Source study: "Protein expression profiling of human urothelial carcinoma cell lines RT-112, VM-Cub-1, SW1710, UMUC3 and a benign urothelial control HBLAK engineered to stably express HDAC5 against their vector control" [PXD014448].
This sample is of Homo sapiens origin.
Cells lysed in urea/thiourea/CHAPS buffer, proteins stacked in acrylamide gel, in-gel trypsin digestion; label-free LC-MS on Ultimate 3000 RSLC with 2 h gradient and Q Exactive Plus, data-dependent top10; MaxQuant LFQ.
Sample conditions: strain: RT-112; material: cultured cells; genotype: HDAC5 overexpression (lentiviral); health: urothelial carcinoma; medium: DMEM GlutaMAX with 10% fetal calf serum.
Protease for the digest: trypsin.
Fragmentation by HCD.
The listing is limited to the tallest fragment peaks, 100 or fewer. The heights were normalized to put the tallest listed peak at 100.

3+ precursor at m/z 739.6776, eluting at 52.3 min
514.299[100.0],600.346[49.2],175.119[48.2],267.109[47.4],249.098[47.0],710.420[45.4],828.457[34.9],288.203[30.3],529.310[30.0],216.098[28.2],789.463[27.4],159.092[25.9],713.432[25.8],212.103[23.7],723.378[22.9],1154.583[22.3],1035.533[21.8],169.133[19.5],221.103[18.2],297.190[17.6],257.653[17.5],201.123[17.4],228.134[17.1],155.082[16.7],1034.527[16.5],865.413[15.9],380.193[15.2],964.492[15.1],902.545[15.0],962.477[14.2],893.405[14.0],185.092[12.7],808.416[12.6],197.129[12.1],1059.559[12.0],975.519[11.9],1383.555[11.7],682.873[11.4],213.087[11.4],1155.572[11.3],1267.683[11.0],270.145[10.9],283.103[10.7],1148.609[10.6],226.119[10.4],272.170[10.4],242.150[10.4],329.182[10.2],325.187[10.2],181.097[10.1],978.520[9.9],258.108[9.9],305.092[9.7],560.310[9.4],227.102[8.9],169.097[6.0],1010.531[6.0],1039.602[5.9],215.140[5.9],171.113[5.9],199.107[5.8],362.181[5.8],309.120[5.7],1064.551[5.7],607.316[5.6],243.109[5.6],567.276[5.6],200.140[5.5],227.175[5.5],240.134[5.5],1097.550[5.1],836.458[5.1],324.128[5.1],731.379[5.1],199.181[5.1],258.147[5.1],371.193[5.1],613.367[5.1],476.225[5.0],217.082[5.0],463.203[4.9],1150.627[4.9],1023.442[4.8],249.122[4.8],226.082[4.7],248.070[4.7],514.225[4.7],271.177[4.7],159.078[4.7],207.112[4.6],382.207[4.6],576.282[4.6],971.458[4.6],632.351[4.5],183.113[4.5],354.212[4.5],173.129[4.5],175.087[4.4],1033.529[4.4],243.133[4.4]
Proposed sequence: unidentified